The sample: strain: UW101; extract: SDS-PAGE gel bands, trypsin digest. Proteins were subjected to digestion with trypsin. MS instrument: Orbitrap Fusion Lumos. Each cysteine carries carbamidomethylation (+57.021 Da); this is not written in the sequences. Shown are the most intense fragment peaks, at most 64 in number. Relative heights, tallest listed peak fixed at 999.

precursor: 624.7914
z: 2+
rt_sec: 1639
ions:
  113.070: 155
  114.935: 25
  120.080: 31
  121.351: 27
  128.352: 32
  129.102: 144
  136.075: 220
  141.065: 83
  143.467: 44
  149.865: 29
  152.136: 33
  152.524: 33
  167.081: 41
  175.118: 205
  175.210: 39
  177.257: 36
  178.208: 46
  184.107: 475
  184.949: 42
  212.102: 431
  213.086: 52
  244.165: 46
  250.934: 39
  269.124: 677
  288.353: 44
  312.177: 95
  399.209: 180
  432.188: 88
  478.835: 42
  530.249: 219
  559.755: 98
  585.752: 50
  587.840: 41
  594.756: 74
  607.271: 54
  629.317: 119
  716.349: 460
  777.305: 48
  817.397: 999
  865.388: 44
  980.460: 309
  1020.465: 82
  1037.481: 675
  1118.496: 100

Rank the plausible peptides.
[Delta:H(2)C(2)]-NAGYTSVMSHR (good)

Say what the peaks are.
113.070 is a1, 136.075 is Imm-Y, 141.065 is b1, 175.118 is y1, 184.107 is a2, 212.102 is b2, 269.124 is b3, 312.177 is y2, 399.209 is y3, 432.188 is b4, 530.249 is y4, 629.317 is y5, 716.349 is y6, 817.397 is y7, 980.460 is y8, 1037.481 is y9

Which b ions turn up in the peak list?
b1, b2, b3 and b4.